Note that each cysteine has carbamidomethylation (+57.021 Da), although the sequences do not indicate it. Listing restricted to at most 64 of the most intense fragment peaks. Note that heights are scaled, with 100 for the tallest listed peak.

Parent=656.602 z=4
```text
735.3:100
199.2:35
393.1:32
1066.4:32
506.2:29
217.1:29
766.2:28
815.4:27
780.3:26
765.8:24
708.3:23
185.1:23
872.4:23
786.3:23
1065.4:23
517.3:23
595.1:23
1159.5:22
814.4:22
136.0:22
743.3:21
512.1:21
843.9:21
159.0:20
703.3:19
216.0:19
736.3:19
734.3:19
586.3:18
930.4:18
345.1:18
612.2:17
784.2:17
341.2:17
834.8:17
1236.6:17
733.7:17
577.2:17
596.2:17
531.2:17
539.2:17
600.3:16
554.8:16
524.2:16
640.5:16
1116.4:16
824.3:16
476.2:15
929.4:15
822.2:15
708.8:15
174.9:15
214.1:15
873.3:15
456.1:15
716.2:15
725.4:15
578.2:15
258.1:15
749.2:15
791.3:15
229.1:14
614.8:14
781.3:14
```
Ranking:
* LVQILQEIGVDTSGIQGHPYAQTR - 0.99
Theoretical neutral mass: 2622.3766 Da
Explained intensity: 32%
Bonds covered: 11 of 23
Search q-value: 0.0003
Species: Trichodesmium erythraeum
Neutral mass: 2622.379 Da
Residues the ladder does not order: L1-Q3, I4-E7, T12-I15, P19-T23
Peak identities: 136.0 (Y immonium), 174.9 (y1), 185.1 (a2), 258.1 (y2-H2O), 341.2 (b3), 708.3 (y13^2), 735.3 (y6), 736.3 (y6 13C), 766.2 (y14^2), 784.2 (b15^2), 815.4 (y15^2), 824.3 (b7), 843.9 (y16^2), 872.4 (y7), 873.3 (y7 13C), 929.4 (y8), 1066.4 (b20-H2O^2 or b20-NH3^2)

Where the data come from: Organism of origin: Trichodesmium erythraeum IMS101. The sample: strain: IMS101. The protein sample was treated with trypsin for digestion. MS used: Orbitrap Fusion. Expect fragment mass errors of up to 0.5 m/z.